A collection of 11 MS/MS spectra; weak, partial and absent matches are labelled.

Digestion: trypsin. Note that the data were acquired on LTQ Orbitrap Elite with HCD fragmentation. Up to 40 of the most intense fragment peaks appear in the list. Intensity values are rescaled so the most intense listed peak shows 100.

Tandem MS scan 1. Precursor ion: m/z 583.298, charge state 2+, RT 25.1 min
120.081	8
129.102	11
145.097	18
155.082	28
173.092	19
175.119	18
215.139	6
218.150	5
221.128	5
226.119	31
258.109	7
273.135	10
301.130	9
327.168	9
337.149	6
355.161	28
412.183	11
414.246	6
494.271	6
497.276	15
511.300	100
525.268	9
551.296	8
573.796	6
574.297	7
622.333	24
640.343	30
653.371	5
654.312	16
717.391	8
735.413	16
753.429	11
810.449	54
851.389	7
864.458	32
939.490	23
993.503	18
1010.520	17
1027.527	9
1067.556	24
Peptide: TAEQ(deam)LANVYR (very high, 99%)
PTMs: deamidation on Q4
Marked peaks:
120.081	8	none
129.102	11	none
145.097	18	a(2)
155.082	28	b(2)-H2O
173.092	19	b(2)
175.119	18	y(1)
215.139	6	none
218.150	5	none
221.128	5	none
226.119	31	none
258.109	7	none
273.135	10	none
301.130	9	none
327.168	9	none
337.149	6	none
355.161	28	none
412.183	11	none
414.246	6	none
494.271	6	none
497.276	15	none
511.300	100	none
525.268	9	none
551.296	8	y(4)
573.796	6	none
574.297	7	precursor-H2O^2
622.333	24	y(5)
640.343	30	none
653.371	5	none
654.312	16	none
717.391	8	none
735.413	16	y(6)
753.429	11	none
810.449	54	none
851.389	7	none
864.458	32	y(7)
939.490	23	none
993.503	18	y(8)
1010.520	17	none
1027.527	9	none
1067.556	24	none

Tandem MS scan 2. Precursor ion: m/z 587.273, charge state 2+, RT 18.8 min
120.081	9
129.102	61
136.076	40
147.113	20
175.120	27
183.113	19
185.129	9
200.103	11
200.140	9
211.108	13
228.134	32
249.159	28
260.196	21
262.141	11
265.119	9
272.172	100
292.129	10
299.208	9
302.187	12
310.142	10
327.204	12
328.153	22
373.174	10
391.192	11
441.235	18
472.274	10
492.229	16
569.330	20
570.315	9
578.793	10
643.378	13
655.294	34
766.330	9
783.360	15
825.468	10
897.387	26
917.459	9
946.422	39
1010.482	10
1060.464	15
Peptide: no confident match

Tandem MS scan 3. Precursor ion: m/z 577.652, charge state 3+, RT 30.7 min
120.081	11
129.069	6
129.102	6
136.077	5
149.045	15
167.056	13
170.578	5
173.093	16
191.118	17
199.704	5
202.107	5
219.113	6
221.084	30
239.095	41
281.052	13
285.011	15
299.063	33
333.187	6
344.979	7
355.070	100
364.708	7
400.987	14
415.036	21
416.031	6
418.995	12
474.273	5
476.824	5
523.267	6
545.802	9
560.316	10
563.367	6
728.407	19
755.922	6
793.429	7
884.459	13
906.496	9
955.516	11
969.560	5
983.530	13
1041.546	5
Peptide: AFVEKLQANPANIASR via the M+2 peak (moderate, 80%)
Marked peaks:
120.081	11	imm. F
129.069	6	none
129.102	6	none
136.077	5	none
149.045	15	none
167.056	13	none
170.578	5	none
173.093	16	none
191.118	17	a(2)
199.704	5	none
202.107	5	none
219.113	6	b(2)
221.084	30	none
239.095	41	none
281.052	13	none
285.011	15	none
299.063	33	none
333.187	6	y(3)
344.979	7	none
355.070	100	none
364.708	7	y(7)^2
400.987	14	none
415.036	21	none
416.031	6	none
418.995	12	none
474.273	5	none
476.824	5	none
523.267	6	none
545.802	9	none
560.316	10	y(5)
563.367	6	none
728.407	19	y(7)
755.922	6	y(14)^2
793.429	7	none
884.459	13	none
906.496	9	none
955.516	11	none
969.560	5	none
983.530	13	b(9)-H2O
1041.546	5	y(10)

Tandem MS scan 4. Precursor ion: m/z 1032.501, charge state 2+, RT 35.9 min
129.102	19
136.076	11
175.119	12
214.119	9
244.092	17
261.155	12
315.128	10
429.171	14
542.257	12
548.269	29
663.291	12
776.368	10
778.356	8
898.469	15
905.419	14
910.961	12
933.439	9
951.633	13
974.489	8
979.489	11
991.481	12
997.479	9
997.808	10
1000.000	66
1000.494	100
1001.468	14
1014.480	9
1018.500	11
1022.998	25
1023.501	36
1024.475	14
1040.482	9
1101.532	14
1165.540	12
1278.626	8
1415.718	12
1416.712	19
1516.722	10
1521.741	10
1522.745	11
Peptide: DQANIDKIM(ox)IELDGTENK via the M+1 peak (very high, 99%)
PTMs: oxidation on M9
Marked peaks:
129.102	19	y(1)-H2O
136.076	11	none
175.119	12	none
214.119	9	none
244.092	17	b(2)
261.155	12	y(2)
315.128	10	b(3)
429.171	14	b(4)
542.257	12	b(5)
548.269	29	y(5)
663.291	12	y(6)
776.368	10	y(7)
778.356	8	b(14)-NH3^2
898.469	15	b(8)
905.419	14	y(8)
910.961	12	none
933.439	9	none
951.633	13	none
974.489	8	y(17)^2
979.489	11	none
991.481	12	none
997.479	9	none
997.808	10	none
1000.000	66	precursor-CH4SO^2
1000.494	100	y(9)-H2O
1001.468	14	y(9)-NH3
1014.480	9	none
1018.500	11	y(9)
1022.998	25	precursor-H2O^2
1023.501	36	precursor-H2O^2 M+1
1024.475	14	none
1040.482	9	none
1101.532	14	y(10)-CH4SO
1165.540	12	y(10)
1278.626	8	y(11)
1415.718	12	none
1416.712	19	none
1516.722	10	none
1521.741	10	y(13)
1522.745	11	y(13) M+1

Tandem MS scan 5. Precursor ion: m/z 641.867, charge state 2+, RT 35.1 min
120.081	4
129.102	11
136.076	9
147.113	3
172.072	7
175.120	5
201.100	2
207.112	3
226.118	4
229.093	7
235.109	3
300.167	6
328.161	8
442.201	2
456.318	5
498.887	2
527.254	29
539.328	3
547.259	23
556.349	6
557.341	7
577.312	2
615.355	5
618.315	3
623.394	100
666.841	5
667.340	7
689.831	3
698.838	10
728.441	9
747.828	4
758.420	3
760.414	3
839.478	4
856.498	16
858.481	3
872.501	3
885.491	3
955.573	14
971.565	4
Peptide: (cam)-GGGVVQLNLVNR (moderate, 70%)
Marked peaks:
120.081	4	none
129.102	11	none
136.076	9	none
147.113	3	none
172.072	7	b(2)
175.120	5	y(1)
201.100	2	a(3)
207.112	3	none
226.118	4	none
229.093	7	b(3)
235.109	3	none
300.167	6	a(4)
328.161	8	b(4)
442.201	2	none
456.318	5	none
498.887	2	none
527.254	29	none
539.328	3	none
547.259	23	none
556.349	6	none
557.341	7	none
577.312	2	none
615.355	5	y(5)
618.315	3	none
623.394	100	none
666.841	5	none
667.340	7	none
689.831	3	none
698.838	10	none
728.441	9	y(6)
747.828	4	none
758.420	3	none
760.414	3	none
839.478	4	y(7)-NH3
856.498	16	y(7)
858.481	3	none
872.501	3	none
885.491	3	none
955.573	14	y(8)
971.565	4	none

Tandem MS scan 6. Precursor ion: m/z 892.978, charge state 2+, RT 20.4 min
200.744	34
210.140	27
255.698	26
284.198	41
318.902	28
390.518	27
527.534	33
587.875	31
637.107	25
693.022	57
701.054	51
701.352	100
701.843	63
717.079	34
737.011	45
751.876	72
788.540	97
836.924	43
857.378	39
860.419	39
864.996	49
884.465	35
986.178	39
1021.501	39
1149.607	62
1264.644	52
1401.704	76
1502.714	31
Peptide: IAVVHDKQQYGEGLAR via the M+1 peak (high, 90%)
PTMs: none
Marked peaks:
200.744	34	none
210.140	27	none
255.698	26	none
284.198	41	b(3)
318.902	28	none
390.518	27	none
527.534	33	none
587.875	31	none
637.107	25	none
693.022	57	none
701.054	51	none
701.352	100	y(12)^2
701.843	63	none
717.079	34	none
737.011	45	none
751.876	72	none
788.540	97	none
836.924	43	none
857.378	39	none
860.419	39	none
864.996	49	none
884.465	35	none
986.178	39	none
1021.501	39	y(9)
1149.607	62	y(10)
1264.644	52	y(11)
1401.704	76	y(12)
1502.714	31	none

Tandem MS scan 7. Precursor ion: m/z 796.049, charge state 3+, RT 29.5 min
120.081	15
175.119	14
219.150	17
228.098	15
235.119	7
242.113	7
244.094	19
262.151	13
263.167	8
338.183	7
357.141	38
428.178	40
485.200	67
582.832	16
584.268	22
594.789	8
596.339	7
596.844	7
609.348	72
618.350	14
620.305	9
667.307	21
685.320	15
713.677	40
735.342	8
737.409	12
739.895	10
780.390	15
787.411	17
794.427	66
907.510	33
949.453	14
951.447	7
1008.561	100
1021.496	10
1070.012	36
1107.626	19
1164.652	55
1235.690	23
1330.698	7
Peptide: VFPGSPGFRDHPENLGNPEYR via the M+1 peak (high, 90%)
PTMs: none
Marked peaks:
120.081	15	imm. F
175.119	14	y(1)
219.150	17	a(2)
228.098	15	none
235.119	7	none
242.113	7	none
244.094	19	none
262.151	13	none
263.167	8	none
338.183	7	y(2)
357.141	38	none
428.178	40	none
485.200	67	none
582.832	16	none
584.268	22	none
594.789	8	y(10)^2
596.339	7	none
596.844	7	none
609.348	72	none
618.350	14	none
620.305	9	none
667.307	21	none
685.320	15	none
713.677	40	y(19)^3
735.342	8	y(6)
737.409	12	none
739.895	10	none
780.390	15	none
787.411	17	none
794.427	66	none
907.510	33	none
949.453	14	y(16)^2
951.447	7	b(18)-NH3^2
1008.561	100	none
1021.496	10	none
1070.012	36	y(19)^2
1107.626	19	none
1164.652	55	none
1235.690	23	none
1330.698	7	none

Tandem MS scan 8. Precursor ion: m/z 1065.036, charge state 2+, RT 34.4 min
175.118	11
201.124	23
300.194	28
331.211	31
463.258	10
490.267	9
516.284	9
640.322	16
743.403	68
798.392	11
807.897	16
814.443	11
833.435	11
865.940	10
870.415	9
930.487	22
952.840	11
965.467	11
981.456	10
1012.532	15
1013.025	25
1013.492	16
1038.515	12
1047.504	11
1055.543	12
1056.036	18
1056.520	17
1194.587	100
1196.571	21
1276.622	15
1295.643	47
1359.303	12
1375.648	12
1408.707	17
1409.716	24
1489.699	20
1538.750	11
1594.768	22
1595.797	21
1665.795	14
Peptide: SLVYAGELTPVQTEHGDGVR via the M+1 peak (very high, 99%)
PTMs: none
Marked peaks:
175.118	11	y(1)
201.124	23	b(2)
300.194	28	b(3)
331.211	31	y(3)
463.258	10	b(4)
490.267	9	none
516.284	9	b(5)-H2O
640.322	16	y(6)
743.403	68	none
798.392	11	none
807.897	16	none
814.443	11	none
833.435	11	b(8)
865.940	10	none
870.415	9	y(8)
930.487	22	none
952.840	11	none
965.467	11	none
981.456	10	y(9)-NH3
1012.532	15	y(19)-NH3^2
1013.025	25	y(19)-NH3^2 M+1
1013.492	16	none
1038.515	12	none
1047.504	11	none
1055.543	12	precursor-H2O^2
1056.036	18	precursor-NH3^2
1056.520	17	none
1194.587	100	y(11)
1196.571	21	none
1276.622	15	none
1295.643	47	y(12)
1359.303	12	none
1375.648	12	none
1408.707	17	y(13)
1409.716	24	y(13) M+1
1489.699	20	none
1538.750	11	none
1594.768	22	y(15)
1595.797	21	none
1665.795	14	y(16)

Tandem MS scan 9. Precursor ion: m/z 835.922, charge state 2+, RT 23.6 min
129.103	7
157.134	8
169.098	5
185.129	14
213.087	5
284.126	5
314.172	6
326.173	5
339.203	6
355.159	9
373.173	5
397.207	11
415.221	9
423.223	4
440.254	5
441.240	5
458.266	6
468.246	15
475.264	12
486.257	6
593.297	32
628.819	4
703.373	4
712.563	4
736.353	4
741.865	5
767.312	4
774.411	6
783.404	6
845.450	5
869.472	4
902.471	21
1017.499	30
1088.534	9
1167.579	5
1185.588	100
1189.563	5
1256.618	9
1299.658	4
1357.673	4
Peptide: ALETAPAN(deam)GAALDAQTR (very high, 99%)
PTMs: deamidation on N8
Marked peaks:
129.103	7	none
157.134	8	a(2)
169.098	5	AP internal
185.129	14	b(2)
213.087	5	none
284.126	5	PAN(deam) internal
314.172	6	b(3)
326.173	5	none
339.203	6	none
355.159	9	APAN(deam) internal
373.173	5	none
397.207	11	b(4)-H2O
415.221	9	b(4)
423.223	4	y(8)^2
440.254	5	none
441.240	5	none
458.266	6	none
468.246	15	b(5)-H2O
475.264	12	y(4)
486.257	6	b(5)
593.297	32	y(12)^2
628.819	4	y(13)^2
703.373	4	y(6)
712.563	4	none
736.353	4	none
741.865	5	none
767.312	4	none
774.411	6	y(7)
783.404	6	none
845.450	5	y(8)
869.472	4	none
902.471	21	y(9)
1017.499	30	y(10)
1088.534	9	y(11)
1167.579	5	y(12)-H2O
1185.588	100	y(12)
1189.563	5	none
1256.618	9	y(13)
1299.658	4	none
1357.673	4	y(14)

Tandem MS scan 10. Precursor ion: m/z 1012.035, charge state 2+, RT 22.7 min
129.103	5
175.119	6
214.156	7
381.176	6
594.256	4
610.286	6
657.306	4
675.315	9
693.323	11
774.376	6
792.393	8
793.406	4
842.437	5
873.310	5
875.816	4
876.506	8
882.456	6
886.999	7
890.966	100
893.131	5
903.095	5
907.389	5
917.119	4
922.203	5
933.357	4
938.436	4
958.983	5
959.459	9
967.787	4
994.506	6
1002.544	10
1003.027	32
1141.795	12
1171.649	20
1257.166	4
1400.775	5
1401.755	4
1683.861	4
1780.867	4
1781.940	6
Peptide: QLPPADQTPASTEGGGVLKR via the M+1 peak (moderate, 80%)
Marked peaks:
129.103	5	none
175.119	6	y(1)
214.156	7	a(2)
381.176	6	PPAD internal
594.256	4	none
610.286	6	PPADQT internal
657.306	4	none
675.315	9	none
693.323	11	none
774.376	6	none
792.393	8	none
793.406	4	none
842.437	5	y(17)^2
873.310	5	none
875.816	4	none
876.506	8	none
882.456	6	y(18)-NH3^2
886.999	7	none
890.966	100	y(18)^2
893.131	5	none
903.095	5	none
907.389	5	none
917.119	4	none
922.203	5	none
933.357	4	none
938.436	4	none
958.983	5	none
959.459	9	none
967.787	4	none
994.506	6	none
1002.544	10	precursor-H2O^2
1003.027	32	precursor-NH3^2
1141.795	12	none
1171.649	20	y(12)
1257.166	4	none
1400.775	5	none
1401.755	4	none
1683.861	4	y(17)
1780.867	4	none
1781.940	6	none

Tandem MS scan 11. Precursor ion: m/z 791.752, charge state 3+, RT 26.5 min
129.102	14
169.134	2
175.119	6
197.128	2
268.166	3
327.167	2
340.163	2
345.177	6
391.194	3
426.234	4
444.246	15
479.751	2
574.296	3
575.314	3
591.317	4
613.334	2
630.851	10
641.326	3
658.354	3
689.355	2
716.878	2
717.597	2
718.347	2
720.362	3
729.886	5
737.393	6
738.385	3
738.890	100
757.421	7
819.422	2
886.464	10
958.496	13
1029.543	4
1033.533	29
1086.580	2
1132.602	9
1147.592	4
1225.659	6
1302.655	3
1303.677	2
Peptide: ISHASLQPGGQAPVAPSAINAETR via the M+1 peak (high, 90%)
PTMs: none
Marked peaks:
129.102	14	none
169.134	2	none
175.119	6	y(1)
197.128	2	none
268.166	3	none
327.167	2	none
340.163	2	none
345.177	6	none
391.194	3	none
426.234	4	none
444.246	15	none
479.751	2	y(9)^2
574.296	3	b(12)^2
575.314	3	none
591.317	4	b(6)-H2O
613.334	2	y(12)^2
630.851	10	none
641.326	3	none
658.354	3	none
689.355	2	none
716.878	2	none
717.597	2	none
718.347	2	none
720.362	3	b(7)-NH3
729.886	5	none
737.393	6	b(7)
738.385	3	none
738.890	100	none
757.421	7	none
819.422	2	none
886.464	10	none
958.496	13	y(9)
1029.543	4	y(10)
1033.533	29	none
1086.580	2	y(22)^2
1132.602	9	none
1147.592	4	b(12)
1225.659	6	y(12)
1302.655	3	none
1303.677	2	none